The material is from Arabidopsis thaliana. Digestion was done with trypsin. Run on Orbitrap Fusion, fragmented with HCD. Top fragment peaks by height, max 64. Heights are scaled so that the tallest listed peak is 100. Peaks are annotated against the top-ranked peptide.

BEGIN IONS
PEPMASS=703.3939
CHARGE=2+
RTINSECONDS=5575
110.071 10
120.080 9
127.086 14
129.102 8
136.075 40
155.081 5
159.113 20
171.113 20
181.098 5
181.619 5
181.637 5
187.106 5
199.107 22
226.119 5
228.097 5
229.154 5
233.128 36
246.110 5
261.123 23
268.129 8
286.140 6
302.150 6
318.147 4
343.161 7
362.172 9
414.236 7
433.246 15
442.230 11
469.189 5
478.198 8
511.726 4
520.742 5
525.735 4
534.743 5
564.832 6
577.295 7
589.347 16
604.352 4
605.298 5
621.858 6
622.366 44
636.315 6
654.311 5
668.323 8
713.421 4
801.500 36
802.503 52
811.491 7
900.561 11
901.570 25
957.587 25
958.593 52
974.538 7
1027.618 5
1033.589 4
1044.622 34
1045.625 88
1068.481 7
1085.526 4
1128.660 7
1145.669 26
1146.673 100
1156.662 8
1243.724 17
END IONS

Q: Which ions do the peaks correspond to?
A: [(433.246, "y4"), (589.347, "y5 +R"), (801.500, "y7 +VL"), (900.561, "y8 +V"), (957.587, "y9 +G"), (1044.622, "y10 +S"), (1145.669, "y11 +T"), (261.123, "b2 +YP"), (362.172, "b3 +T"), (605.298, "b6 +SGV"), (233.128, "a2"), (577.295, "a6"), (228.097, "int. TSG-H2O"), (246.110, "int. TSG"), (268.129, "int. PTS-H2O"), (286.140, "int. PTS"), (302.150, "int. PGF"), (343.161, "int. PTSG"), (442.230, "int. PTSGV"), (120.080, "immonium F"), (136.075, "immonium Y")]

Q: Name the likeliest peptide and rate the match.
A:
1. YPTSGVVLRPGFI	99%

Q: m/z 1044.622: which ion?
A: For m/z 1044.622, the assignment is y10: the last 10 residues (SGVVLRPGFI), charge 1+.

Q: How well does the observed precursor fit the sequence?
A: Against the calculated m/z of 703.3955, the error is -2.3 ppm.